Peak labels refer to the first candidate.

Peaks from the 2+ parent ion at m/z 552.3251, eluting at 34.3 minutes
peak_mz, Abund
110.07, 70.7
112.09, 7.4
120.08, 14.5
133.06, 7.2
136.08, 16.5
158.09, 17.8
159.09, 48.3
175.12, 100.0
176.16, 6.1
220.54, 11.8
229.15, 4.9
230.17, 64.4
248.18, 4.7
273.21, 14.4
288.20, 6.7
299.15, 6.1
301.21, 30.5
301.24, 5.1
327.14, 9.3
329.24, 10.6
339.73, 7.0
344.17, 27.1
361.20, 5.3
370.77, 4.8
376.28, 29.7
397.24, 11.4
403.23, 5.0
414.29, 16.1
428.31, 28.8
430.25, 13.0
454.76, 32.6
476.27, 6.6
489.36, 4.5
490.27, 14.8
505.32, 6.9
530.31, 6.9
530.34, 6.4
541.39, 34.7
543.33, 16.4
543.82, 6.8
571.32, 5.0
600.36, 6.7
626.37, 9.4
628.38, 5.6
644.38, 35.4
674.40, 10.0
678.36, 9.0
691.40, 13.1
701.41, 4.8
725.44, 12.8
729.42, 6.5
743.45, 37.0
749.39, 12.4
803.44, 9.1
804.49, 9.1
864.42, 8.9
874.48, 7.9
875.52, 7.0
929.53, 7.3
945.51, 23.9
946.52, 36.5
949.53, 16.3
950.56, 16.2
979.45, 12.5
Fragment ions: {"112.09": "Imm-R-NH3", "158.09": "y1-NH3+", "159.09": "Imm-W", "175.12": "y1+", "230.17": "whole tag", "273.21": "a1+", "301.21": "b1+", "344.17": "y2-NH3+", "361.20": "y2+", "430.25": "b2+", "543.33": "b3+", "626.37": "b4-H2O+", "644.38": "b4+", "674.40": "y5+", "725.44": "b5-H2O+", "743.45": "b5+", "803.44": "y6+", "929.53": "b6+"}
Peptide matches:
#1 (+229.16)-AELTVWR, 99%
Elemental formula: C48[13C]4H83N12[15N]O13; Theoretical neutral mass: 1102.6338 Da; Backbone bonds with an ion: 6 of 6; Protein: Probable periplasmic serine endoprotease DegP-like (DQK91_06545, A0A6P1ZJX4); Location: 358-364; Taxon: Oceanidesulfovibrio marinus; Measured neutral mass: 1102.636 Da; Stretches of unproven order: none

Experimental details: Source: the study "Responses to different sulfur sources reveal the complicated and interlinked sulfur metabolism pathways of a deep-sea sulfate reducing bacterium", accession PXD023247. The sample was prepared from Oceanidesulfovibrio marinus. Sample conditions: run type: fraction series; strain: CS1; material: cells. Protease for the digest: trypsin. Run on Q Exactive Plus, fragmented with HCD.